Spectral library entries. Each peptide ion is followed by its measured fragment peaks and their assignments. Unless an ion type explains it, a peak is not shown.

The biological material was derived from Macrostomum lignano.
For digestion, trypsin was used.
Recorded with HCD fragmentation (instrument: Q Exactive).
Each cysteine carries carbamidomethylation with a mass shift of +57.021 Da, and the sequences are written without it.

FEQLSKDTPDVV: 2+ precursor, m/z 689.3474
101.072  29 imm Q
102.055  6 imm E
118.087  10 y1
120.081  100 imm F
185.092  4 int PD-CO
201.123  4 int LS
213.087  38 int PD
214.155  6 int QL-CO
216.134  7 int SK
217.155  15 y2
230.113  4 int EQ-CO
240.097  8 int EQ-H2O
242.149  5 int QL
249.124  55 a2
258.108  6 int EQ
277.118  33 b2
312.155  14 int PDV
329.181  3 int QLS
331.161  3 int SKD
405.177  25 b3
429.233  7 y4
432.209  4 int SKDT
518.260  4 b4
860.434  4 y8
949.461  5 b8
1161.536  7 b10
Chance of being right: 99%

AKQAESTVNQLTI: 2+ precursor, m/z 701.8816
101.072  42 imm Q
102.055  14 imm E
132.102  27 y1
183.113  15 b2-NH3
200.140  54 b2
215.140  49 y2-H2O
233.150  100 y2
311.171  12 b3-NH3
328.197  18 b3
356.193  24 int NQL
457.241  11 int KQAE
528.277  21 b5
529.267  13 b10++
716.359  12 b7
797.414  12 b8-H2O
815.430  25 b8
1057.524  15 b10
Chance of being right: 99%

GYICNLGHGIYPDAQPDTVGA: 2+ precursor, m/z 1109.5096
101.072  12 imm Q
110.072  10 imm H
136.076  22 imm Y
193.097  11 a2
221.092  7 b2
284.124  24 int PDA
296.124  100 int PDT-H2O
314.135  93 int PDT
334.175  6 b3
347.191  7 y4
365.193  8 int LGHG
388.164  6 int ICN
412.183  42 int PDAQ
413.206  24 int PDTV
470.224  7 int PDTVG
541.262  13 y6-H2O
559.273  60 y6
624.262  7 int PDAQPD
669.318  6 y7-H2O
721.331  6 b6
887.421  12 a8
898.388  6 b8-NH3
915.414  26 b8
972.438  26 b9
1057.525  12 a10
1085.521  39 b10
1220.588  10 a11
1248.585  51 b11
1531.694  7 b14
1659.765  17 b15
Chance of being right: 90%

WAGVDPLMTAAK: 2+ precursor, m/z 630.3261
104.053  3 imm M
129.102  20 y1-H2O
130.086  4 y1-NH3
147.113  9 y1
159.092  100 imm W
183.150  10 int PL-CO
200.139  4 y2-H2O
201.124  3 y2-NH3
211.145  16 int PL
218.150  10 y2
228.134  4 int AGV
230.129  47 a2
258.124  28 b2
272.124  4 int GVD
289.186  7 y3
315.145  25 b3
326.171  8 int DPL
342.185  8 int PLM
366.208  4 y7++
372.224  3 y4-H2O
390.235  21 y4
443.232  3 int PLMT
514.268  6 int PLMTA
521.275  13 y5
585.307  3 int PLMTAA
634.358  4 y6
731.413  44 y7
846.435  8 y8
1002.527  12 y10
1073.563  6 y11
Chance of being right: 99%

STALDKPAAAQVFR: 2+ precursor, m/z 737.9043
101.072  5 imm Q
120.081  8 imm F
161.092  4 a2
171.077  20 b2-H2O
175.119  9 y1
189.087  8 b2
240.135  6 int PAA
242.114  77 b3-H2O
260.124  39 b3
300.156  11 int ALD
345.212  5 a4
373.208  4 b4
430.244  6 y8++
488.236  5 b5
494.292  8 y9++
620.349  3 y5
691.388  4 y6
762.426  6 y7
859.480  100 y8
987.575  15 y9
1102.602  16 y10
Chance of being right: 99%